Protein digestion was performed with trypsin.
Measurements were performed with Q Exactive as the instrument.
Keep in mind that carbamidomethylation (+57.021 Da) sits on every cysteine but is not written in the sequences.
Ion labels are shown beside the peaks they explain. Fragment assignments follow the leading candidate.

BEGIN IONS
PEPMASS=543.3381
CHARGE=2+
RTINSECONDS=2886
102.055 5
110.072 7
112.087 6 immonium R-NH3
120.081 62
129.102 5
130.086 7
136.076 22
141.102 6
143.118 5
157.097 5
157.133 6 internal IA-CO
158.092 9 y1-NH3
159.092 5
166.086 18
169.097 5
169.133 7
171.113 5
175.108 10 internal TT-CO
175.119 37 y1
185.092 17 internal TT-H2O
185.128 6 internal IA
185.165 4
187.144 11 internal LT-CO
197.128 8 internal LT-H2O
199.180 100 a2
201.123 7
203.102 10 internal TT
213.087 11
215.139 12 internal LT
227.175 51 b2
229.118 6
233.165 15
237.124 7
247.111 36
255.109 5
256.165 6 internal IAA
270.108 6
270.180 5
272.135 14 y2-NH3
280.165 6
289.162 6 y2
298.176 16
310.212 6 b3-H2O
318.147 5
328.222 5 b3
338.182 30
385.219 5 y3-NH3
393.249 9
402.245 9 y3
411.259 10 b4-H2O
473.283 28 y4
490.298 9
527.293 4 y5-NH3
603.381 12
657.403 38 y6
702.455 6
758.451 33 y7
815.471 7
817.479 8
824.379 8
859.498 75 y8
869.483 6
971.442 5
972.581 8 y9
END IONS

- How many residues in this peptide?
  A total of 10 residues.

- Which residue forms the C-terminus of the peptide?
  That is arginine (R).

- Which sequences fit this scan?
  {"LLTTIAALNR": "99%"}

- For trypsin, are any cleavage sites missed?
  Count: 0.

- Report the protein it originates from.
  D-alanyl-D-alanine carboxypeptidase/D-alanyl-D-alanine-endopeptidase (Synpcc7942_1934, Q31LV5), residues 56 to 65; number of other genes with the same peptide: 1.

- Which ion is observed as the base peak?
  m/z 199.180: a2, the first 2 residues (LL), charge 1+, minus CO.

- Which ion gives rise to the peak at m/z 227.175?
  The signal at m/z 227.175 is annotated b2: the first 2 residues (LL), charge 1+.